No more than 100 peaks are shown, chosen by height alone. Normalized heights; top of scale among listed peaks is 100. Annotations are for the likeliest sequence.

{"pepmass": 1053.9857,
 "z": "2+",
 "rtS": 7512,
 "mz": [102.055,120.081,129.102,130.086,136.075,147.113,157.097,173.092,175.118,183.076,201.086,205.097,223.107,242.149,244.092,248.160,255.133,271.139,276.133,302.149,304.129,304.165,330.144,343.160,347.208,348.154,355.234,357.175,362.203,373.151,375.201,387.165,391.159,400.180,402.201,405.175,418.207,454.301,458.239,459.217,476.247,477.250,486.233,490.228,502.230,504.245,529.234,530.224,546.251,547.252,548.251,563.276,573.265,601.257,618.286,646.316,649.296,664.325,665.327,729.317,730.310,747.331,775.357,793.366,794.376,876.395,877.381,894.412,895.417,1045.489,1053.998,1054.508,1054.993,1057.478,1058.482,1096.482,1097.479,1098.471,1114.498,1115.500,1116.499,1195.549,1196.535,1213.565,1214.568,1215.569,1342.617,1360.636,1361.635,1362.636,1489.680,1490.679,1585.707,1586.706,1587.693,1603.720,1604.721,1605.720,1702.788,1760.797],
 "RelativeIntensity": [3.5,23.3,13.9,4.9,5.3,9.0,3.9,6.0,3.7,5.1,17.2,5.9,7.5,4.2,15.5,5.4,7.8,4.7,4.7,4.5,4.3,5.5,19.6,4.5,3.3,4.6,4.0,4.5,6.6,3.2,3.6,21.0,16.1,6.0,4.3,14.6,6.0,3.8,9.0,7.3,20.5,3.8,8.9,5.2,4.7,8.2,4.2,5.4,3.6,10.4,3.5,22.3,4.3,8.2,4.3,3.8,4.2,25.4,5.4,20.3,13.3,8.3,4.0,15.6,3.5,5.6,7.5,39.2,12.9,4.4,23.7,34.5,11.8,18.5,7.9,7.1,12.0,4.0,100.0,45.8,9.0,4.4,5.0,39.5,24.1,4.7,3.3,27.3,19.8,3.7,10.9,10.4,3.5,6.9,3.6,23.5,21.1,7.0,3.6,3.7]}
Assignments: 102.06 (a1) | 120.08 (imm F) | 129.10 (y1-H2O) | 130.09 (y1-NH3) | 136.08 (imm Y) | 147.11 (y1) | 157.10 (internal GV) | 173.09 (a2) | 183.08 (b2-H2O) | 201.09 (b2) | 205.10 (internal FG) | 244.09 (internal NE) | 248.16 (y2) | 271.14 (internal GVN) | 276.13 (internal AFG) | 304.17 (internal FGV) | 330.14 (b3-H2O) | 343.16 (internal VNE) | 348.15 (b3) | 362.20 (y3) | 373.15 (internal NEF-H2O) | 375.20 (internal AFGV) | 387.17 (b4-H2O) | 391.16 (internal NEF) | 400.18 (internal GVNE) | 405.18 (b4) | 418.21 (internal FGVN) | 458.24 (y4-H2O) | 459.22 (y4-NH3) | 476.25 (y4) | 477.25 (y4 isotope) | 486.23 (b5-H2O) | 490.23 (internal VNEF) | 504.25 (b5) | 546.25 (y5-NH3) | 563.28 (y5) | 601.26 (b6-NH3) | 618.29 (b6) | 646.32 (y6-H2O) | 664.33 (y6) | 665.33 (y6 isotope) | 729.32 (b7-H2O) | 730.31 (b7-NH3) | 747.33 (b7) | 775.36 (y7-H2O) | 793.37 (y7) | 794.38 (y7 isotope) | 876.40 (b8-H2O) | 1057.48 (y9) | 1058.48 (y9 isotope) | 1096.48 (y10-H2O) | 1097.48 (y10-NH3) | 1114.50 (y10) | 1115.50 (y10 isotope) | 1116.50 (y10 2nd isotope) | 1195.55 (b11-H2O) | 1342.62 (y12-H2O) | 1360.64 (y12) | 1361.64 (y12 isotope) | 1362.64 (y12 2nd isotope) | 1489.68 (y13) | 1490.68 (y13 isotope) | 1585.71 (y14-H2O) | 1586.71 (y14-NH3) | 1603.72 (y14) | 1604.72 (y14 isotope) | 1605.72 (y14 2nd isotope) | 1702.79 (y15)
Best candidate: EAFGVNEFVGYTETSNNTK
How sure: 99%
Other possibilities: nothing close
Elemental formula: C92H135N23O34 | Mass error: +1.3 ppm

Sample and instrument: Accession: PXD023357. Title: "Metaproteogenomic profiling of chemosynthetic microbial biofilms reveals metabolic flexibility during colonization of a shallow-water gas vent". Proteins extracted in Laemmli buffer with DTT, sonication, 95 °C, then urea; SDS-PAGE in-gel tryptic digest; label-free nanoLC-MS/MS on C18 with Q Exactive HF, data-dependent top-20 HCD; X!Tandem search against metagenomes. Conditions of this sample: organism: microbial mat metagenome (Epsilon- and Gammaproteobacteria); material: filamentous microbial biofilm; setting: shallow-water marine gas vent, about 3 m depth; extract: total protein, Laemmli buffer and urea, in-gel trypsin digest; method: label-free nanoLC-MS/MS, C18, Q Exactive HF, data-dependent acquisition. Protease used: trypsin.